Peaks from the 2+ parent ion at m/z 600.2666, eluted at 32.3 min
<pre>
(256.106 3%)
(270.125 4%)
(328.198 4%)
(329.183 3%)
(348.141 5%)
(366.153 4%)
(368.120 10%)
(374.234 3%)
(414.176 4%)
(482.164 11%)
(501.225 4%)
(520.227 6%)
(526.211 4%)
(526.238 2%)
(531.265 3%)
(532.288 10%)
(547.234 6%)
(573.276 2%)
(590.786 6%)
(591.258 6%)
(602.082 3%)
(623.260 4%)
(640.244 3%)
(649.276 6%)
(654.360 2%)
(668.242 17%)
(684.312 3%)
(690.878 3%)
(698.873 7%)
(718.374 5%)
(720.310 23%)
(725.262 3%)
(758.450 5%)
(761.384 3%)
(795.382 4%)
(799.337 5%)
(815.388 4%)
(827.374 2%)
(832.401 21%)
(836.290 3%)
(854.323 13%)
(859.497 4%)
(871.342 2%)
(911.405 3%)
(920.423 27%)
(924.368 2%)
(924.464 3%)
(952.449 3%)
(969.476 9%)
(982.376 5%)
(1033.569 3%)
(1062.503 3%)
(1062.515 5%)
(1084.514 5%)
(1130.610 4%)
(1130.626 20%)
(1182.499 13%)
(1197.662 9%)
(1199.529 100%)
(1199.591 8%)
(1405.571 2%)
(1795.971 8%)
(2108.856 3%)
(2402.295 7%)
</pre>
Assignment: DDHNWWQAK
Reliability: 0.99
PTMs: none; Molecular formula: C54H70N16O16; Intensity explained: 47%; Bond coverage: 7 of 8; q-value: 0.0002
Peak assignments: 328.198 = y3-H2O, 329.183 = y3-NH3, 368.120 = b3, 482.164 = b4, 501.225 = int(WWQ), 532.288 = y4, 591.258 = parent-H2O++, 640.244 = a5, 668.242 = b5, 718.374 = y5, 815.388 = y6-NH3, 832.401 = y6, 854.323 = b6, 952.449 = y7-NH3, 969.476 = y7, 982.376 = b7, 1084.514 = y8, 1199.529 = parent

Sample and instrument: The sample was sourced from Adineta vaga. Recorded for this sample: material: whole animal soluble protein extract. Digest: trypsin. The mass spectrometer was timsTOF Pro.